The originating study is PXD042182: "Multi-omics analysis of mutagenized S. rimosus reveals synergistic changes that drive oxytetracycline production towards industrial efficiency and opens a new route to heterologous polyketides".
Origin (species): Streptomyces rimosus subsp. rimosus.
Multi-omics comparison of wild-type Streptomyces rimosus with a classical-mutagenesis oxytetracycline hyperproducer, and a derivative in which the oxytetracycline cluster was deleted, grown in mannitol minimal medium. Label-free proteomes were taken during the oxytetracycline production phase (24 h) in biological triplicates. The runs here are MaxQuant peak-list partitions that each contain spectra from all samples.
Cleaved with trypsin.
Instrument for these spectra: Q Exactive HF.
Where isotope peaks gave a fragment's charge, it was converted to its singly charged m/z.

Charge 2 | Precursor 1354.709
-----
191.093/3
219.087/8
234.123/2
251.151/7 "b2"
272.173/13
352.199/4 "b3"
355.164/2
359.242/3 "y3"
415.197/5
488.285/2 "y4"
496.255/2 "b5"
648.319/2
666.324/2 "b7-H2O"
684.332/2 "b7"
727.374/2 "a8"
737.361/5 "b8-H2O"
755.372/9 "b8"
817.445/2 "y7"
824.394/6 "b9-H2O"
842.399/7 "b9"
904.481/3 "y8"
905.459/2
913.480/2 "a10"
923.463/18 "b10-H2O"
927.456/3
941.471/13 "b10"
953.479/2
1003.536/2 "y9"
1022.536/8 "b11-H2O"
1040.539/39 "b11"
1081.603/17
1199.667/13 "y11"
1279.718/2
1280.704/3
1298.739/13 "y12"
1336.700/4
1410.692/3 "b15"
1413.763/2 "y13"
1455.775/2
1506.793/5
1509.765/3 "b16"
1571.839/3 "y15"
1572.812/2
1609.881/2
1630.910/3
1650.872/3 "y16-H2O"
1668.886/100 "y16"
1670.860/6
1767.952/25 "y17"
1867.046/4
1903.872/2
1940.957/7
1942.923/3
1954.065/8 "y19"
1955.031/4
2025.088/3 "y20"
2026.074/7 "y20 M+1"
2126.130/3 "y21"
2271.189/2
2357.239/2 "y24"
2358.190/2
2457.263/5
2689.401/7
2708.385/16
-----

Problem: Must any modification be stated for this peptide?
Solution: No, nothing to report.

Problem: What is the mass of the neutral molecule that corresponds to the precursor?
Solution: It comes to 2707.403 Da, via (m/z − 1.00728) × 2.

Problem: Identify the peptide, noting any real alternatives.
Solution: LHTSGSTASVVPGTDVPVVSSLEEALR (prob. 99%)

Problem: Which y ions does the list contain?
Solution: y3, y4, y7, y8, y9, y11, y12, y13, y15, y16, y17, y19, y20, y21 and y24.